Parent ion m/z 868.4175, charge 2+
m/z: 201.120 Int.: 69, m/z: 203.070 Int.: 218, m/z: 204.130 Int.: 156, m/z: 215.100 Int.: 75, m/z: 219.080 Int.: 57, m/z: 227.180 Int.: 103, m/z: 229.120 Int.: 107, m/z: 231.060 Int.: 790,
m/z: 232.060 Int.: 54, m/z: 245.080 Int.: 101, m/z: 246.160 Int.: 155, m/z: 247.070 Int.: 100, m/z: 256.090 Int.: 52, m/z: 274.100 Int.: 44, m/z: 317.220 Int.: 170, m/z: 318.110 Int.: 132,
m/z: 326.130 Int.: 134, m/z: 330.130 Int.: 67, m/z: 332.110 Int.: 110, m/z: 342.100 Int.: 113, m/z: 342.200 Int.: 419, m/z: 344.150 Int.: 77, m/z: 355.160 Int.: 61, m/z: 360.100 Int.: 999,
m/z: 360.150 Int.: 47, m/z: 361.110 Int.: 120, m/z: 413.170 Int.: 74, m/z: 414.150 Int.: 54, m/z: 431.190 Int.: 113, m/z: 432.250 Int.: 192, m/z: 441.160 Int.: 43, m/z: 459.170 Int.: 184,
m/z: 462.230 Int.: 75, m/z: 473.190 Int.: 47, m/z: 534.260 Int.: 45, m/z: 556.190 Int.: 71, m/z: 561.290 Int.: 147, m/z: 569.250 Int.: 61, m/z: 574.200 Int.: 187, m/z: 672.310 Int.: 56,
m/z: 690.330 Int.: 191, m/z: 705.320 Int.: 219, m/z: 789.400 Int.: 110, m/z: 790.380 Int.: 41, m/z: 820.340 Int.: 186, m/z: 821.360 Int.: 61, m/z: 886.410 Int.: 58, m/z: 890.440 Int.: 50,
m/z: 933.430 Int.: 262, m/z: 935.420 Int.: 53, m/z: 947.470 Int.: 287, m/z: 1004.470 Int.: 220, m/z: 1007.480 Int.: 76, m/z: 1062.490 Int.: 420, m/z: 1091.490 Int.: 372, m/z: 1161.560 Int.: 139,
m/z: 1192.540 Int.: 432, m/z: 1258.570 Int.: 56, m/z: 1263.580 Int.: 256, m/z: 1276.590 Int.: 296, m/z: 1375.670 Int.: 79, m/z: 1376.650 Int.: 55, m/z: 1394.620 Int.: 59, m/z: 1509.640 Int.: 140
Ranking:
  LLDMATSALDNESEAR (prob. 90%)
Elemental formula: C70H118N20O29S
Share of listed intensity explained: 29%
Bonds covered: 11 of 15
Observed mass: 1734.820 Da
Specificity: one end was not made by the enzyme
Annotation:
m/z: 201.120 Int.: 69 "none", m/z: 203.070 Int.: 218 "none", m/z: 204.130 Int.: 156 "none", m/z: 215.100 Int.: 75 "none", m/z: 219.080 Int.: 57 "none", m/z: 227.180 Int.: 103 "none", m/z: 229.120 Int.: 107 "none", m/z: 231.060 Int.: 790 "none",
m/z: 232.060 Int.: 54 "none", m/z: 245.080 Int.: 101 "none", m/z: 246.160 Int.: 155 "y2", m/z: 247.070 Int.: 100 "none", m/z: 256.090 Int.: 52 "none", m/z: 274.100 Int.: 44 "none", m/z: 317.220 Int.: 170 "none", m/z: 318.110 Int.: 132 "internal-DMA",
m/z: 326.130 Int.: 134 "none", m/z: 330.130 Int.: 67 "none", m/z: 332.110 Int.: 110 "none", m/z: 342.100 Int.: 113 "none", m/z: 342.200 Int.: 419 "b3", m/z: 344.150 Int.: 77 "none", m/z: 355.160 Int.: 61 "none", m/z: 360.100 Int.: 999 "none",
m/z: 360.150 Int.: 47 "none", m/z: 361.110 Int.: 120 "none", m/z: 413.170 Int.: 74 "none", m/z: 414.150 Int.: 54 "none", m/z: 431.190 Int.: 113 "none", m/z: 432.250 Int.: 192 "none", m/z: 441.160 Int.: 43 "none", m/z: 459.170 Int.: 184 "none",
m/z: 462.230 Int.: 75 "y4", m/z: 473.190 Int.: 47 "none", m/z: 534.260 Int.: 45 "none", m/z: 556.190 Int.: 71 "none", m/z: 561.290 Int.: 147 "none", m/z: 569.250 Int.: 61 "none", m/z: 574.200 Int.: 187 "none", m/z: 672.310 Int.: 56 "none",
m/z: 690.330 Int.: 191 "none", m/z: 705.320 Int.: 219 "y6", m/z: 789.400 Int.: 110 "none", m/z: 790.380 Int.: 41 "none", m/z: 820.340 Int.: 186 "y7", m/z: 821.360 Int.: 61 "none", m/z: 886.410 Int.: 58 "none", m/z: 890.440 Int.: 50 "none",
m/z: 933.430 Int.: 262 "y8", m/z: 935.420 Int.: 53 "none", m/z: 947.470 Int.: 287 "none", m/z: 1004.470 Int.: 220 "y9", m/z: 1007.480 Int.: 76 "none", m/z: 1062.490 Int.: 420 "none", m/z: 1091.490 Int.: 372 "y10", m/z: 1161.560 Int.: 139 "none",
m/z: 1192.540 Int.: 432 "y11", m/z: 1258.570 Int.: 56 "none", m/z: 1263.580 Int.: 256 "y12", m/z: 1276.590 Int.: 296 "none", m/z: 1375.670 Int.: 79 "none", m/z: 1376.650 Int.: 55 "none", m/z: 1394.620 Int.: 59 "y13", m/z: 1509.640 Int.: 140 "y14"

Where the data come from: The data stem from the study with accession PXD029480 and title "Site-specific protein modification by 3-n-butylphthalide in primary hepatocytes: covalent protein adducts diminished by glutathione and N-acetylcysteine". Taxonomy: Rattus norvegicus. Proteins were digested with trypsin. Analysis was carried out on Q Exactive HF-X.